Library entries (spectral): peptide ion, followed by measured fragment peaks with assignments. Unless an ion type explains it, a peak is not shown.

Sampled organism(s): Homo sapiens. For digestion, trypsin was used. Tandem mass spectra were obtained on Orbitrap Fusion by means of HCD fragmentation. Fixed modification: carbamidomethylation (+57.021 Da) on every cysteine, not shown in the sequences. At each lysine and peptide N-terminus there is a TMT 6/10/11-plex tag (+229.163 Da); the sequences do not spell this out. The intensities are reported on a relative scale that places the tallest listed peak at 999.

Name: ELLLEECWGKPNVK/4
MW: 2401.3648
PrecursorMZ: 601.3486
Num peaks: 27
102.05 288 imm. E
133.04 227 imm. C(cam)
159.09 381 imm. W
212.10 265 int. PN
230.17 496 intact tag
343.72 235 y4(2+)
359.21 112 b1
376.27 479 y1
415.29 366 int. GK
472.30 335 b2
475.35 140 y2
522.35 136 y5(2+)
550.86 999 y6(2+)
585.38 967 b3
589.39 100 y3
643.90 809 y7(2+)
686.44 943 y4
698.46 804 b4
723.92 408 y8(2+)
761.40 117 int. CWGK
779.43 102 y9-18(2+)
788.44 213 y9(2+)
827.51 579 b5
852.96 131 y10(2+)
858.97 192 b10(2+)
956.55 423 b6
1116.58 205 b7
Assignment confidence: 99%

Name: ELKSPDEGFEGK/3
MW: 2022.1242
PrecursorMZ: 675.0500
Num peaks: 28
230.17 679 intact tag
331.22 58 a1
359.21 132 b1
376.28 131 y1
415.28 115 b3(2+)
433.30 285 y2
458.80 214 b4(2+)
472.30 104 b2
562.34 199 y3
564.84 999 b6(2+)
629.36 254 b7(2+)
657.87 102 b8(2+)
669.05 176 prec-18(3+)
709.41 99 y4
731.41 95 b9(2+)
766.43 292 y5
776.42 106 y10(2+)
795.92 200 b10(2+)
824.44 62 b11(2+)
829.55 52 b3
832.97 170 y11(2+)
877.46 68 y6-18
895.47 488 y6
916.58 70 b4
1010.50 74 y7
1107.55 257 y8
1128.66 56 b6
1194.59 295 y9
Assignment confidence: 99%